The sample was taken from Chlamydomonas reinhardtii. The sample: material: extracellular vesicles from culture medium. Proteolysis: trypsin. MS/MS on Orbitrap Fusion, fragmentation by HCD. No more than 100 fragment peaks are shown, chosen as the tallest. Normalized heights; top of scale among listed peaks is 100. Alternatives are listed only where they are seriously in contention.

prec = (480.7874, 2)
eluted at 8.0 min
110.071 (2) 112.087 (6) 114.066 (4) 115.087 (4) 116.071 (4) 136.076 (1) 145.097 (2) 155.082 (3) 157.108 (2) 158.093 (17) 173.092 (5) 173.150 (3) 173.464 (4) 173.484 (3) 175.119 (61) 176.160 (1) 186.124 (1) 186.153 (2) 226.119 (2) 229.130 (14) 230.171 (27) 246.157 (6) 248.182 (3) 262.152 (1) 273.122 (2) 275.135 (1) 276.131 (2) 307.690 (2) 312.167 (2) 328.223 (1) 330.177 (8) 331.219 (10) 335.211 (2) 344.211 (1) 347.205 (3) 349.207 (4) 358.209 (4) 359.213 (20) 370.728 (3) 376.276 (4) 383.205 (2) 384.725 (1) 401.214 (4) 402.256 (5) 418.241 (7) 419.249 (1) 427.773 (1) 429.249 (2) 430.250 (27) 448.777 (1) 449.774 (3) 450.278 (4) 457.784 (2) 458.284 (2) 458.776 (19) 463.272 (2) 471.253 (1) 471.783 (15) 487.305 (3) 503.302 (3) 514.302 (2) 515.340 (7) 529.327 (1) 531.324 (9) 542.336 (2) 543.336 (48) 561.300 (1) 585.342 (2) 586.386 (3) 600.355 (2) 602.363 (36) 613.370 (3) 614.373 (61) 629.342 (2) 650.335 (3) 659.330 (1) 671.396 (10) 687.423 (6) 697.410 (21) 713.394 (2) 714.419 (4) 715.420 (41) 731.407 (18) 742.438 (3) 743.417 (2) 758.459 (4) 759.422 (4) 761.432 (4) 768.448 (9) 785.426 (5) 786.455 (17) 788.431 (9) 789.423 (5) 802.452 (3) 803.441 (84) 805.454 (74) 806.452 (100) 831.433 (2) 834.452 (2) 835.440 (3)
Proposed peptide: (tmt)-EAIATAR
Reliability: 95%
Other possibilities: none in contention
Modified residues: a TMT 6/10/11-plex tag on the N-terminus; Monoisotopic mass: 959.5603 Da; Explained intensity: 52%; Bond coverage: 6 of 6
Peaks accounted for:
mz,ion
175.119,y1+ +R
246.157,y2+ +A
347.205,y3+ +T
418.241,y4+ +A
531.324,y5+ +I
602.363,y6+ +A
359.213,b1+ +(tmt)-E
430.250,b2+ +A
543.336,b3+ +I
614.373,b4+ +A
715.420,b5+ +T
786.455,b6+ +A
157.108,y1-H2O+
158.093,y1-NH3+
229.130,y2-NH3+
330.177,y3-NH3+
401.214,y4-NH3+
514.302,y5-NH3+
585.342,y6-NH3+
697.410,b5-H2O+
768.448,b6-H2O+
331.219,a1+
402.256,a2+
515.340,a3+
687.423,a5+
758.459,a6+
471.783,p-H2O++
145.097,internal AT-CO
155.082,internal AT-H2O
173.092,internal AT
112.087,immonium R-NH3
230.171,tag ion